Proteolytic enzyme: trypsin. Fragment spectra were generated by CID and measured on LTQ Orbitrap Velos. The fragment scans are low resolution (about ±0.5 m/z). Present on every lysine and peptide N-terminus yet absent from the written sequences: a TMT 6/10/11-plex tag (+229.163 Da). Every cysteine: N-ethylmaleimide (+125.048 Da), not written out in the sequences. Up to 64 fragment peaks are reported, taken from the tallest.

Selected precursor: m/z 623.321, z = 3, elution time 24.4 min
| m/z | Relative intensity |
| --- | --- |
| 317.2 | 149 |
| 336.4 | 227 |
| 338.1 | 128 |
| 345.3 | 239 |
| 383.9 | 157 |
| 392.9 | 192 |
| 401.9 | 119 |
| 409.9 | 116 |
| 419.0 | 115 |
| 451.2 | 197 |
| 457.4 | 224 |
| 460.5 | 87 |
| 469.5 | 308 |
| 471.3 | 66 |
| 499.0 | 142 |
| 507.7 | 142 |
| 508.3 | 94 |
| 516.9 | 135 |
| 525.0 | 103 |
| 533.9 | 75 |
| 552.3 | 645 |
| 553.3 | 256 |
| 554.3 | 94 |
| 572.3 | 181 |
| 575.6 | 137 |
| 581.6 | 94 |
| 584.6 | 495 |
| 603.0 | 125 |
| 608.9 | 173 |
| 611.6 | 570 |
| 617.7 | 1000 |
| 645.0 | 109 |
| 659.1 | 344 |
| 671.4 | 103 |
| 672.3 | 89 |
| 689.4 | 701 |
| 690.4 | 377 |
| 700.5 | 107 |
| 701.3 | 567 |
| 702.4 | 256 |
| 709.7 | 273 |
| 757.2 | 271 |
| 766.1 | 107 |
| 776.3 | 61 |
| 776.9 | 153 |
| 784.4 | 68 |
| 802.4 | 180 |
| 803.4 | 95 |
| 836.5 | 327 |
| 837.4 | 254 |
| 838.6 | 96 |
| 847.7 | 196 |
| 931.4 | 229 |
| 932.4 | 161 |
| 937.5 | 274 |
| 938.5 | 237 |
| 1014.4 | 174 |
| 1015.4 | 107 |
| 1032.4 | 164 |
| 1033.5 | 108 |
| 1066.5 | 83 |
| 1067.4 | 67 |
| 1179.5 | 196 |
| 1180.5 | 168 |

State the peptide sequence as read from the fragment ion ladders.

Precursor neutral mass is 1866.941 Da (m/z 623.321, charge state 3+).

y ions: C-terminus first, starting mass water plus a proton (19.018):
y2 338.1: +319.1 = possibly R + Y (order not shown)
y3 451.2: +113.1 = L/I
y4 552.3: +101.1 = T
y5 689.4: +137.1 = H
y6 836.5: +147.1 = F
y7 937.5: +101.0 = T
y8 1066.5: +129.0 = E
Subtracting the last y ion from MH+: 801.4 = unidentified residues

From the N-terminus, the b series, with one proton (1.007) as its origin:
b1 317.2: +316.2 = S with the terminal +229.16
b3 471.3: +154.1 = possibly G + P (order not shown)
b4 572.3: +101.0 = T
b5 701.3: +129.0 = E
b6 802.4: +101.1 = T
b7 931.4: +129.0 = E
b8 1032.4: +101.0 = T
b9 1179.5: +147.1 = F

Together the steps give S{154.1}TETETFHTL{319.1}, with each open stretch written as its mass. Any L could be I.

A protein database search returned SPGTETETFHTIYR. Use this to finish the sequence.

Gap 154.1 -> PG (154.074)
Gap 319.1 -> YR (319.164)
The peptide's calculated mass is 1866.931 Da.

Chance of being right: 0.99
Matched peaks:
| m/z | ion |
|---|---|
| 317.2 | b1 |
| 338.1 | y2 |
| 345.3 | y5^2+ |
| 451.2 | y3 |
| 457.4 | b7-H2O^2+ |
| 469.5 | y7^2+ |
| 471.3 | b3 |
| 507.7 | b8-H2O^2+ |
| 516.9 | b8^2+ |
| 533.9 | y8^2+ |
| 552.3 | y4 |
| 553.3 | y4 M+1 |
| 572.3 | b4 |
| 584.6 | y9^2+ |
| 659.1 | b10^2+ |
| 671.4 | y5-H2O |
| 689.4 | y5 |
| 690.4 | y5 M+1 |
| 700.5 | b11-H2O^2+ |
| 701.3 | b5 |
| 702.4 | b5 M+1 |
| 766.1 | b12^2+ |
| 776.3 | y13^2+ |
| 784.4 | b6-H2O |
| 802.4 | b6 |
| 803.4 | b6 M+1 |
| 836.5 | y6 |
| 847.7 | b13^2+ |
| 931.4 | b7 |
| 932.4 | b7 M+1 |
| 937.5 | y7 |
| 1014.4 | b8-H2O |
| 1015.4 | b8-H2O M+1 |
| 1032.4 | b8 |
| 1033.5 | b8 M+1 |
| 1066.5 | y8 |
| 1067.4 | y8 M+1 |
| 1179.5 | b9 |
| 1180.5 | b9 M+1 |